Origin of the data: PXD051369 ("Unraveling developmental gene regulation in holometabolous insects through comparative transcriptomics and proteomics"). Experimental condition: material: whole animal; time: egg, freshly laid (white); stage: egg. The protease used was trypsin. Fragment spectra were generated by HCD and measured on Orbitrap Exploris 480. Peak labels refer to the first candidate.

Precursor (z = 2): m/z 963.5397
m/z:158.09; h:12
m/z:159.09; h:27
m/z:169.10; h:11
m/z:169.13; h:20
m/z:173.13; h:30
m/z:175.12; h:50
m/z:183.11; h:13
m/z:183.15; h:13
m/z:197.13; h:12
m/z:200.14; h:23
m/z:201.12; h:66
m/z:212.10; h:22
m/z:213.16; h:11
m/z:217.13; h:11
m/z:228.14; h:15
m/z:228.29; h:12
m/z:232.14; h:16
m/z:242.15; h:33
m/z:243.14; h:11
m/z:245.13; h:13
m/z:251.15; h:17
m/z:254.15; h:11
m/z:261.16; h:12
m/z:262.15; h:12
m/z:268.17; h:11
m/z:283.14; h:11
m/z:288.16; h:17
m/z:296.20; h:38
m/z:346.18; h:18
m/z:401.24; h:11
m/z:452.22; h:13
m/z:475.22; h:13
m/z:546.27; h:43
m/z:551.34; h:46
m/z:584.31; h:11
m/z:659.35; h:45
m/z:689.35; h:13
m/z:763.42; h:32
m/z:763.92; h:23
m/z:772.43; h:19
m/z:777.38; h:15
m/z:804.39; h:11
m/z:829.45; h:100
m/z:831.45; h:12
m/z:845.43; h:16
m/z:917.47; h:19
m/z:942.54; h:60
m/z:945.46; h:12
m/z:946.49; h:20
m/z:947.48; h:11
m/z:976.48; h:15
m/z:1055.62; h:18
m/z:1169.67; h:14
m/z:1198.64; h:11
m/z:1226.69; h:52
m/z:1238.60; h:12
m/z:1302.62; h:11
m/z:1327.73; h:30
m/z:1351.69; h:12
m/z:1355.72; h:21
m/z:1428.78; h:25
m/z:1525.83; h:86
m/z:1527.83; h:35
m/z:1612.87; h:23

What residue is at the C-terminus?
R, that is, arginine.

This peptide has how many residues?
Residue count: 19.

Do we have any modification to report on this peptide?
No, nothing to report.

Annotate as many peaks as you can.
y1 +R	175.12
y2 +G	232.14
y3 +N	346.18
y4 +E	475.22
y5 +A	546.27
y6 +L	659.35
y7 +L	772.43
y8 +G	829.45
y9 +L	942.54
y10 +L	1055.62
y11 +N	1169.67
y12 +G	1226.69
y13 +T	1327.73
y14 +T	1428.78
y15 +P	1525.83
y15++	763.42
y16 +S	1612.87
b2 +IS	201.12
b4 +LS	401.24
y1-NH3	158.09
b2-H2O	183.11
b3-H2O	296.20
a2	173.13
int. NL-CO	200.14
int. NL	228.14
int. SLS	288.16
int. PTTGNL	584.31

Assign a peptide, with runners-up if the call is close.
ISLSPTTGNLLGLLAENGR (confidence 0.99)